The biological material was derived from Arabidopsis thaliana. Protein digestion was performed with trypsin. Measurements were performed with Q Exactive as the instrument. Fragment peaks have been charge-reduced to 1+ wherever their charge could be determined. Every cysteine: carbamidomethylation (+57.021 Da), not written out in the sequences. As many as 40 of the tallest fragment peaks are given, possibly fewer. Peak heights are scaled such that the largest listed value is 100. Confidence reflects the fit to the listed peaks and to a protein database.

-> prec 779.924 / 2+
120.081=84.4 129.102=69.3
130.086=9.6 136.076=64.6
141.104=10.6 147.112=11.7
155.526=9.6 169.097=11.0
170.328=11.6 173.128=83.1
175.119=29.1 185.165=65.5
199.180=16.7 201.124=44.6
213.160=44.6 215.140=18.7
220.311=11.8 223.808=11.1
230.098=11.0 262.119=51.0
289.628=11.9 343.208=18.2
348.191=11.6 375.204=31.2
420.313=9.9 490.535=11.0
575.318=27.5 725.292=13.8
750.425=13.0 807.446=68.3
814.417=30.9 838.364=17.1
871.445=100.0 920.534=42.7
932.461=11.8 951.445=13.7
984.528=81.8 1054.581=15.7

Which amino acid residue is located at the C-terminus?
Arginine, R.

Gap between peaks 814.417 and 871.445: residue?
For a gap of 57.028, the match is glycine (G), with residue mass 57.021.

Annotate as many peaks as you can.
{"y8+": 871.445, "Imm-F": 120.081, "a2+": 173.128, "y9+": 984.528, "y8-CH4SO+": 807.446, "FN internal": 262.119, "b2+": 201.124, "y9-CH4SO+": 920.534, "FNI internal": 375.204, "y7+": 814.417, "y1+": 175.119, "b5+": 575.318, "y3+": 343.208, "y7-CH4SO+": 750.425, "b3+": 348.191, "PA internal": 169.097, "PA-CO internal": 141.104}

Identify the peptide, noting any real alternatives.
TVFNILGPM[Oxidation]LNPAR [almost certain]

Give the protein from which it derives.
Anthranilate phosphoribosyltransferase, chloroplastic (PAT1, Q02166), residues 277 to 290; the same sequence is also encoded elsewhere (other genes: 2).

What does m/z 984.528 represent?
At m/z 984.528 the ion is y9+, which denotes the last 9 residues (LGPMLNPAR), charge 1+.